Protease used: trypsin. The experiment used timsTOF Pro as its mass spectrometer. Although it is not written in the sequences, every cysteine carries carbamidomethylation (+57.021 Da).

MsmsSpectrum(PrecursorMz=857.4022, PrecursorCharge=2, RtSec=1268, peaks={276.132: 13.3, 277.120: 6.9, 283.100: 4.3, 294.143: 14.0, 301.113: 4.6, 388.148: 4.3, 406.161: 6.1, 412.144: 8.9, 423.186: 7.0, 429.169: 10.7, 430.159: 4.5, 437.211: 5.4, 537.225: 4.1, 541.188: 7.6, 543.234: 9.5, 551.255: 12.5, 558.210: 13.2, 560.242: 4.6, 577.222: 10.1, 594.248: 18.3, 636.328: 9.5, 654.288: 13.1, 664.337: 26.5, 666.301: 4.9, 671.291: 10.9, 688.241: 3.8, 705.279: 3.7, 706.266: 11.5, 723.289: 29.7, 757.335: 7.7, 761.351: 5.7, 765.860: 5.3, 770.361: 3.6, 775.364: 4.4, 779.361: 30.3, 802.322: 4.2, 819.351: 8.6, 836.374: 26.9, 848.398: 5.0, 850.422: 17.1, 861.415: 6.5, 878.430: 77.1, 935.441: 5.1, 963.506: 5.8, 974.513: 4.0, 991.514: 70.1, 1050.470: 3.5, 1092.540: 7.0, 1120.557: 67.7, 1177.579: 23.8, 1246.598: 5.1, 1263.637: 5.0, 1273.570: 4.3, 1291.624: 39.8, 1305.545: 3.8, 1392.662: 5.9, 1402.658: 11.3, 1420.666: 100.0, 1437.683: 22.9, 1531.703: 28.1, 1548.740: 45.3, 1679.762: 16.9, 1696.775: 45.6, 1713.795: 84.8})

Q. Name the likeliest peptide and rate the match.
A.
  LGEHNIDVLEGNEQF: near certain, 99%

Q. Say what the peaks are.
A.
294.143  y2
423.186  y3
537.225  y4
594.248  y5
723.289  y6
836.374  y7
935.441  y8
1050.470  y9
437.211  b4
551.255  b5
664.337  b6
779.361  b7
878.430  b8
991.514  b9
1120.557  b10
1177.579  b11
1291.624  b12
1420.666  b13
276.132  y2-H2O
277.120  y2-NH3
406.161  y3-NH3
577.222  y5-NH3
705.279  y6-H2O
706.266  y6-NH3
819.351  y7-NH3
761.351  b7-H2O
1402.658  b13-H2O
1531.703  b14-NH3
765.860  b14-H2O^2+
1392.662  a13
848.398  parent-H2O^2+
1713.795  parent
283.100  int(EGN-H2O)
301.113  int(EGN)
429.169  int(GNEQ)

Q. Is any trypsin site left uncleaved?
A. It has none.

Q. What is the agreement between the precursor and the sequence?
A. Theoretical m/z 857.4076; mass error -6.3 ppm.